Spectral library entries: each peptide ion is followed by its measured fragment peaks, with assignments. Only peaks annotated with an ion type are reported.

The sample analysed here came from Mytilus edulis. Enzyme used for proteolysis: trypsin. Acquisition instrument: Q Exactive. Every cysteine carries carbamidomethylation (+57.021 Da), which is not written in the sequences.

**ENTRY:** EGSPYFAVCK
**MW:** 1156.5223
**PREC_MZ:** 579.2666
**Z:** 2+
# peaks
m/z 84.044, intensità 195 = imm E-H2O; m/z 84.081, intensità 390 = imm K-NH3; m/z 102.055, intensità 155 = a1; m/z 120.080, intensità 285 = imm F; m/z 129.102, intensità 448 = y1-H2O; m/z 130.086, intensità 175 = y1-NH3
m/z 133.042, intensità 127 = imm C(cam); m/z 136.075, intensità 583 = imm Y; m/z 147.112, intensità 352 = y1; m/z 157.096, intensità 137 = internal SP-CO; m/z 169.060, intensità 214 = b2-H2O; m/z 185.091, intensità 82 = internal SP
m/z 187.071, intensità 173 = b2; m/z 233.127, intensità 553 = internal PY-CO; m/z 256.091, intensità 107 = b3-H2O; m/z 260.106, intensità 89 = internal VC; m/z 261.122, intensità 259 = internal PY; m/z 289.132, intensità 118 = y2-H2O
m/z 307.142, intensità 1000 = y2; m/z 311.137, intensità 90 = internal YF; m/z 353.143, intensità 133 = b4-H2O; m/z 382.175, intensità 115 = internal YFA; m/z 406.210, intensità 296 = y3; m/z 408.189, intensità 151 = internal PYF
m/z 442.717, intensità 246 = y7 2+; m/z 477.247, intensità 403 = y4; m/z 479.227, intensità 214 = internal PYFA; m/z 624.315, intensità 798 = y5; m/z 787.375, intensità 449 = y6; m/z 884.429, intensità 341 = y7
//
Confidence in the match: 0.99

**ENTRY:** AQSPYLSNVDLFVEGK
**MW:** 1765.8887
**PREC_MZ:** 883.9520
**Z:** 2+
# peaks
m/z 129.102, intensità 653 = y1-H2O; m/z 136.075, intensità 606 = imm Y; m/z 147.113, intensità 348 = y1; m/z 185.091, intensità 268 = internal SP; m/z 200.102, intensità 585 = b2; m/z 204.133, intensità 396 = y2
m/z 233.127, intensità 624 = internal PY-CO; m/z 261.122, intensità 557 = internal PY; m/z 287.133, intensità 262 = b3; m/z 315.164, intensità 298 = y3-H2O; m/z 333.177, intensità 339 = y3; m/z 374.207, intensità 304 = internal PYL
m/z 432.243, intensità 477 = y4; m/z 579.309, intensità 441 = y5; m/z 692.395, intensità 271 = y6; m/z 807.426, intensità 484 = y7; m/z 906.480, intensità 290 = y8; m/z 1020.529, intensità 266 = y9
m/z 1107.563, intensità 1000 = y10; m/z 1220.642, intensità 545 = y11; m/z 1480.769, intensità 418 = y13
//
Confidence in the match: 0.99

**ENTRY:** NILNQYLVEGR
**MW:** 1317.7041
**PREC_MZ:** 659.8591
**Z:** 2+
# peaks
m/z 136.075, intensità 26 = imm Y; m/z 158.092, intensità 31 = y1-NH3; m/z 175.118, intensità 73 = y1; m/z 200.139, intensità 1000 = a2; m/z 211.107, intensità 26 = b2-NH3; m/z 215.113, intensità 23 = y2-NH3
m/z 228.134, intensità 381 = b2; m/z 232.140, intensità 214 = y2; m/z 243.108, intensità 67 = internal NQ; m/z 323.206, intensità 30 = b3-H2O; m/z 324.192, intensità 23 = b3-NH3; m/z 341.218, intensità 88 = b3
m/z 356.192, intensità 34 = internal LNQ; m/z 361.183, intensità 123 = y3; m/z 406.170, intensità 57 = internal NQY; m/z 423.723, intensità 21 = y7-H2O 2+; m/z 460.251, intensità 162 = y4; m/z 519.253, intensità 35 = internal LNQY
m/z 573.334, intensità 230 = y5; m/z 736.397, intensità 308 = y6; m/z 847.428, intensità 63 = y7-NH3; m/z 864.455, intensità 191 = y7; m/z 961.468, intensità 92 = y8-NH3; m/z 978.498, intensità 551 = y8
m/z 1074.557, intensità 78 = y9-NH3; m/z 1091.582, intensità 618 = y9
//
Confidence in the match: 0.99

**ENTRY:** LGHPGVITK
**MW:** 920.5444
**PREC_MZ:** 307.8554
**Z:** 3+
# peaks
m/z 70.066, intensità 320 = imm P; m/z 72.081, intensità 97 = imm V; m/z 74.060, intensità 61 = y1 2+; m/z 84.081, intensità 275 = imm K-NH3; m/z 86.097, intensità 1000 = imm L/I; m/z 110.071, intensità 277 = imm H
m/z 129.102, intensità 471 = y1-H2O; m/z 130.086, intensità 172 = y1-NH3; m/z 147.113, intensità 203 = y1; m/z 248.160, intensità 106 = y2; m/z 254.149, intensità 172 = internal PGV; m/z 361.244, intensità 50 = y3
m/z 367.233, intensità 59 = internal PGVI; m/z 614.387, intensità 218 = y6
//
Confidence in the match: 0.95